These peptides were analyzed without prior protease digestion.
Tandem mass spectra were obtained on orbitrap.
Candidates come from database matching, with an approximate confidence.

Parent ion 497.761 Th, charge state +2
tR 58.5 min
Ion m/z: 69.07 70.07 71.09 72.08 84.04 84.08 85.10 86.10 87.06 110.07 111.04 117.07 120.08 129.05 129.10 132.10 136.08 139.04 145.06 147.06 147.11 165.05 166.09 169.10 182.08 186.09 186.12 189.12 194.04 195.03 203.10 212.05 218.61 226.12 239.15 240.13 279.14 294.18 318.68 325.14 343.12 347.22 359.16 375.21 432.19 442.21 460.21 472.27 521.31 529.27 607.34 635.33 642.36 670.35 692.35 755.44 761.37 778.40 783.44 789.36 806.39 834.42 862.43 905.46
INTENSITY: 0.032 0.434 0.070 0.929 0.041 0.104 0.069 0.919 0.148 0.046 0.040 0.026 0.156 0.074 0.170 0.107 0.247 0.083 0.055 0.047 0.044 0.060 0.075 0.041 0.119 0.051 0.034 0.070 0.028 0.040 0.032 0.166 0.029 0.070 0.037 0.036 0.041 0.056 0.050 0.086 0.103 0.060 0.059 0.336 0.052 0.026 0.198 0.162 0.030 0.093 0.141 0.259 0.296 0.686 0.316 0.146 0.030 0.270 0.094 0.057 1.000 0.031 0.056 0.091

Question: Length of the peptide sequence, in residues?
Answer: The peptide is 9 residues long.

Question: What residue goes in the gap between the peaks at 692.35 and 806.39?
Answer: Taking the difference yields 114.04, in agreement with asparagine (N), residue mass 114.04.

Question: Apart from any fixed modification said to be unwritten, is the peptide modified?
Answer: None.

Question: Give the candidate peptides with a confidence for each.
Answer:
1) RAFPYGNVA (0.99)

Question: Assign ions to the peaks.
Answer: {"189.12": "y2", "375.21": "b3", "472.27": "b4", "635.33": "b5", "692.35": "b6", "806.39": "b7", "905.46": "b8", "789.36": "b7-NH3", "347.22": "a3", "607.34": "a5", "778.40": "a7", "432.19": "internal PYGN", "70.07": "P immonium", "72.08": "V immonium", "87.06": "N immonium", "120.08": "F immonium", "136.08": "Y immonium"}

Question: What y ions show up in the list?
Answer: y2.

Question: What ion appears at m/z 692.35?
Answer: The identity of the m/z 692.35 peak is b6: the first 6 residues (RAFPYG), charge 1+.